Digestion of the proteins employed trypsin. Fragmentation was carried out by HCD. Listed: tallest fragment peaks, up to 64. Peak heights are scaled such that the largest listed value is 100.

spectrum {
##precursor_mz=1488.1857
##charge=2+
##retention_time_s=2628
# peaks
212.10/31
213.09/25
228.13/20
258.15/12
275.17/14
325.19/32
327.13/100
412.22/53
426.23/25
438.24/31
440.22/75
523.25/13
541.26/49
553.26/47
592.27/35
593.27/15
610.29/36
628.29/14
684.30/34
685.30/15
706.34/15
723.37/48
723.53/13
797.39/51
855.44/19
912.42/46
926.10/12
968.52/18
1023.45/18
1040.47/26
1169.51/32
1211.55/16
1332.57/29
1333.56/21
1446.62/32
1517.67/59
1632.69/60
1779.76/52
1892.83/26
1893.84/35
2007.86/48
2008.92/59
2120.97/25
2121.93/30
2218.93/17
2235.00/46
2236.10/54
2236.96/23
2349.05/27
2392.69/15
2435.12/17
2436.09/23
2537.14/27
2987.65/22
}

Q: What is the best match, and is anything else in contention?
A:
1) DPNITSINLDLFDANYEQDLMDYQK 0.99

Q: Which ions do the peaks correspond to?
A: internal PN at 212.10, b2 at 213.09, internal NI at 228.13, y2-NH3 at 258.15, y2 at 275.17, internal PNI at 325.19, b3 at 327.13, a4 at 412.22, internal PNIT at 426.23, y3 at 438.24, b4 at 440.22, b5-H2O at 523.25, b5 at 541.26, y4 at 553.26, b6-H2O at 610.29, b6 at 628.29, y5 at 684.30, b7-H2O at 723.37, y6 at 797.39, b8 at 855.44, y7 at 912.42, b9 at 968.52, y8-NH3 at 1023.45, y8 at 1040.47, y9 at 1169.51, y10 at 1332.57, y11 at 1446.62, y12 at 1517.67, y13 at 1632.69, y14 at 1779.76, y15 at 1892.83, y15 isotope at 1893.84, y16 at 2007.86, y17 at 2120.97, y18 at 2235.00, y20 at 2435.12

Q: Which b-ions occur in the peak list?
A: b2, b3, b4, b5, b6, b8 and b9.